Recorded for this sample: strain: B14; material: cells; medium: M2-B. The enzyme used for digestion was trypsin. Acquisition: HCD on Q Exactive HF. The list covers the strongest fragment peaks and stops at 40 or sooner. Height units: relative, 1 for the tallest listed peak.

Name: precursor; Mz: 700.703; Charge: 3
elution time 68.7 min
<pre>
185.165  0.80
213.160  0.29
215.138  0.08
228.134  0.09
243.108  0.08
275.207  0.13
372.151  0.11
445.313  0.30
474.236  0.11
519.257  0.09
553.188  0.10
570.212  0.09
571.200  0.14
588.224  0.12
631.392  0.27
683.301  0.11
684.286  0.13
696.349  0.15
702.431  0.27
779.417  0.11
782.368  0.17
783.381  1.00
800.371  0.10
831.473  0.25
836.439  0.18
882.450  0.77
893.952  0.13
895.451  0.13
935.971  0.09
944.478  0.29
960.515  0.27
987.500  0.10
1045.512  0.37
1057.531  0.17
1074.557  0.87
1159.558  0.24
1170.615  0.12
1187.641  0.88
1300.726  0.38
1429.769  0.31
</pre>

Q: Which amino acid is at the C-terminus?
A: Lysine, K.

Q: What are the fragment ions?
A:
  275.207 y2 +KK
  445.313 y4 +GL
  631.392 y5 +W
  702.431 y6 +A
  831.473 y7 +E
  960.515 y8 +E
  1074.557 y9 +N
  1187.641 y10 +L
  1300.726 y11 +I
  1429.769 y12 +E
  779.417 y14++ +GA
  836.439 y15++ +N
  893.952 y16++ +D
  944.478 y17++ +T
  213.160 b2 +VL
  800.371 b8
  1057.531 y9-NH3
  1170.615 y10-NH3
  935.971 y17-NH3++
  782.368 b8-H2O
  895.451 b9-H2O
  185.165 a2
  215.138 int. LT
  228.134 int. LN
  243.108 int. NGA
  372.151 int. NGAE

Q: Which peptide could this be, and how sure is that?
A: VLTDNGAEILNEEAWGLKK
Confidence: 0.99

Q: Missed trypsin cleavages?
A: 1 missed: after K18.

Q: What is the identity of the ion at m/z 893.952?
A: Peak m/z 893.952 -> y16++: the last 16 residues (DNGAEILNEEAWGLKK), charge 2+.